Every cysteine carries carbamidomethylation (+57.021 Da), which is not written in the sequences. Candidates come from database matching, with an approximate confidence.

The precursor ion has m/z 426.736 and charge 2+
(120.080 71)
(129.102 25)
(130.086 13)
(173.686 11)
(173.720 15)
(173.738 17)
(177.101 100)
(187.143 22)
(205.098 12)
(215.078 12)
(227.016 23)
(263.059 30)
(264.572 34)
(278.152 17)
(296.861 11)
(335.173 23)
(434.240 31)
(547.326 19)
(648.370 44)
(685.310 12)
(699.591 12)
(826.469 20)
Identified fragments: 120.080 = immonium F | 129.102 = y1-H2O | 130.086 = y1-NH3 | 177.101 = a2 | 205.098 = b2 | 278.152 = y2 | 335.173 = y3 | 434.240 = y4 | 547.326 = y5 | 648.370 = y6
Sequence: GFTLVGMK (very strong)
Calculated mass: 851.4575 Da | Intensity explained: 62% | Bond coverage: 5 of 7 | Source protein: Nucleoside diphosphate kinase, mitochondrial (NME4, O00746) | Residues: 65-72 | Protein's organism: Homo sapiens | Precursor neutral mass: 851.457 Da | Order not shown by the fragments: G1-F2, M7-K8

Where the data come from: The analysed material came from Homo sapiens. Conditions of this sample: treatment: bait: KAT6A-TIF2 fusion. Proteolysis was carried out with trypsin. The fragmentation method was HCD, and the measurements were made on Orbitrap Exploris 480.